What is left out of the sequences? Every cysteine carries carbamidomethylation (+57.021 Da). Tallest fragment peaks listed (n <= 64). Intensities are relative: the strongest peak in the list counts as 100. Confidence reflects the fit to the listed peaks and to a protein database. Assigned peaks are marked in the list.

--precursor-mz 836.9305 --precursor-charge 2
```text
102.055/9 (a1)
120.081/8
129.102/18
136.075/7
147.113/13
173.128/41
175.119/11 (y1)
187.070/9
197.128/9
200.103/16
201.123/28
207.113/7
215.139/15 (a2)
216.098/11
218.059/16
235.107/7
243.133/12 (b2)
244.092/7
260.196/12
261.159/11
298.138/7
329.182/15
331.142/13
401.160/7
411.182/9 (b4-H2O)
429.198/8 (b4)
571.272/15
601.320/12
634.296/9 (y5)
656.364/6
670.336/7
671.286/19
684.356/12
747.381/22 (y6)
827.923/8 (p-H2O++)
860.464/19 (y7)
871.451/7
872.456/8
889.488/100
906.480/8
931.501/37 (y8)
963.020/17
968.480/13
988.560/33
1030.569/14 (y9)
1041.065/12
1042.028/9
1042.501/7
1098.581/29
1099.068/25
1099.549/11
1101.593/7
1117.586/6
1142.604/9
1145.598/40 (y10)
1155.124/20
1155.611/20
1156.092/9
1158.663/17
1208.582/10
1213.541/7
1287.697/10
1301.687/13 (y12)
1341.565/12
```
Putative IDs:
1) ELEGVDVAILCTPTR (confidence 0.99)
Mods: only the fixed ones; Elemental formula: C71H121N19O25S; Calculated mass: 1671.8502 Da; Mass error: -2.2 ppm; Backbone bonds with an ion: 10 of 14; Measured neutral mass: 1671.846 Da

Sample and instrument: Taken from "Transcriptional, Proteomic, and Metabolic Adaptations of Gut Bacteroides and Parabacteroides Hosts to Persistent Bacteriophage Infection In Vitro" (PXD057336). The peptides result from digestion with trypsin. Spectra from Orbitrap Exploris 480, fragmentation method HCD.